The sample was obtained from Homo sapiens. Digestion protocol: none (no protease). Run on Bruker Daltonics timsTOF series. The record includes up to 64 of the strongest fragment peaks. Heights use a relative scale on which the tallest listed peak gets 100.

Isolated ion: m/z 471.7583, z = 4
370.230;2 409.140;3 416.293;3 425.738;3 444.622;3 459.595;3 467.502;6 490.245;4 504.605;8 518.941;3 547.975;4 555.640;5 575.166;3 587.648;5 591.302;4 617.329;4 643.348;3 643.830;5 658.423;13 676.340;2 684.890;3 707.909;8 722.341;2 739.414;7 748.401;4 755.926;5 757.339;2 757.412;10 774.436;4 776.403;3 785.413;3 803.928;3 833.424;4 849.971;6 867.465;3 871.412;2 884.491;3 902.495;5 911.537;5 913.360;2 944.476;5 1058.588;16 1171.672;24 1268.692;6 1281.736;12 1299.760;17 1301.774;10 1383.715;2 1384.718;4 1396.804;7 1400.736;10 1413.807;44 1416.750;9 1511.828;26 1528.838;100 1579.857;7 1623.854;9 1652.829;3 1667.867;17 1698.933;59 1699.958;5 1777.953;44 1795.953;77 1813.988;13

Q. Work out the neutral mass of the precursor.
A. Subtract 1.00728 from the m/z and multiply the result by 4: 1883.004 Da.

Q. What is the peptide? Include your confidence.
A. ANGLDNKLREDLERLK
Chance of being right: 99%

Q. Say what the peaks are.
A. y(3) +RLK 416.293 | y(5) +LE 658.423 | y(7) +ED 902.495 | y(8) +R 1058.588 | y(9) +L 1171.672 | y(10) +K 1299.760 | y(11) +N 1413.807 | y(12) +D 1528.838 | y(13)(3+) +L 547.975 | y(14) +G 1698.933 | y(14)(2+) 849.971 | b(13)(3+) 490.245 | y(7)-H2O 884.491 | y(10)-H2O 1281.736 | y(11)-NH3 1396.804 | y(12)-NH3 1511.828 | y(12)-H2O(2+) 755.926 | y(15)-NH3 1795.953 | prec-NH3(4+) 467.502 | y(14) M+1 1699.958

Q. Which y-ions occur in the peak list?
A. y3, y5, y7, y8, y9, y10, y11, y12, y13 and y14.

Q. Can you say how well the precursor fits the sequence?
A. The calculated m/z comes out at 471.7629, for an error of -9.7 ppm.